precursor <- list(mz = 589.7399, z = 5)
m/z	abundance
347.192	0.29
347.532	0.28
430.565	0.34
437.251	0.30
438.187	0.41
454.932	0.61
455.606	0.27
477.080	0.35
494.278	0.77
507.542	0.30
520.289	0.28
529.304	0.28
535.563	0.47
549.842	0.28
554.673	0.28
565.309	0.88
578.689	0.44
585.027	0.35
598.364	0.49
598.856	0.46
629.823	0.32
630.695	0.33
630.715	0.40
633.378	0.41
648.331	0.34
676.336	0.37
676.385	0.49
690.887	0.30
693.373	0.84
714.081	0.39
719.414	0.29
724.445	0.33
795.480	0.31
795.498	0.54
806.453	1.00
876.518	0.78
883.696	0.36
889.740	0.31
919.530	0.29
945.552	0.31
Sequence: (ac)-AEARKRRELLPLIYHHLLQAGYVR
Confidence: 0.90
Modifications: acetylation on the N-terminus
Elemental formula: C134H218N42O33
Calculated mass: 2943.6671 Da
Explained intensity: 43%
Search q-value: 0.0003
Protein: Treacle protein (Tcof1, O08784)
Residues: 2-25
Order not shown by the fragments: A1-E8, L12-Y14, Y22-R24
Fragment assignments: 347.192: y(6)^2+, 437.251: y(3), 438.187: YHH internal, 454.932: b(11)^3+, 494.278: y(4), 520.289: b(8)^2+, 565.309: y(5), 633.378: b(10)^2+, 676.336: y(6)-17, 693.373: y(6), 806.453: y(7), 876.518: b(14)^2+, 919.530: y(8)

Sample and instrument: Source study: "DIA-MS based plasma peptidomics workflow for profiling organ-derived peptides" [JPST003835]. Organism of origin: Mus musculus. Sample details: material: kidney; extract: endogenous peptide extract. Protease digestion: not performed. Spectra from timsTOF HT.